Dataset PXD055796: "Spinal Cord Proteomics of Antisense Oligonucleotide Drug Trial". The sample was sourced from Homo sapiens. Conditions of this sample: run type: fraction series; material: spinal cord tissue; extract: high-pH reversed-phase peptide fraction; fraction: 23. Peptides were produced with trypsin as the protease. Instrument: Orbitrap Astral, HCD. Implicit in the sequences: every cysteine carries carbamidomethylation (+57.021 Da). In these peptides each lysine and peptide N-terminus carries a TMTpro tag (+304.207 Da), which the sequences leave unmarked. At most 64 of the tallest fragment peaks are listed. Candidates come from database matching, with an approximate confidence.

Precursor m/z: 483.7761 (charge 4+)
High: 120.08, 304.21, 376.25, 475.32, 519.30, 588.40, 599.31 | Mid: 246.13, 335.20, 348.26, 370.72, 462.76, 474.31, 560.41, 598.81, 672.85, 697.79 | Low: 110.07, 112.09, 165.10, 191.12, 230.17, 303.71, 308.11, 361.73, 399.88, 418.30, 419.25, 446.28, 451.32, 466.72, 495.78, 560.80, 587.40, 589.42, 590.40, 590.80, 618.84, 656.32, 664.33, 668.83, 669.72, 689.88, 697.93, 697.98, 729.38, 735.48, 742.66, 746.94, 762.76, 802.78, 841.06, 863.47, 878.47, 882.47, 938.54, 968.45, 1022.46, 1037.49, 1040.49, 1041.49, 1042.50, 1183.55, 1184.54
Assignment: AVLFCLSDDKR
Reliability: high
PTMs: only the fixed ones; Elemental formula: C73[13C]14H144N18[15N]4O24S; Theoretical neutral mass: 1931.0796 Da; Precursor mass error: -2.2 ppm; Matched intensity: 66%; Backbone bonds with an ion: 8 of 10; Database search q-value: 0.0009; Organism: Homo sapiens; Order not shown by the fragments: S7-D8, K10-R11
Peak labels: 304.21 [y2++], 361.73 [y3++], 462.76 [y5++], 519.30 [y6++], 599.31 [y7++], 399.88 [y7+++], 672.85 [y8++], 729.38 [y9++], 376.25 [b1+], 475.32 [b2+], 588.40 [b3+], 590.40 [y2-NH3+], 590.80 [y7-NH3++], 664.33 [y8-NH3++], 348.26 [a1+], 560.41 [a3+], 308.11 [internal FC], 112.09 [immonium R-NH3], 120.08 [immonium F]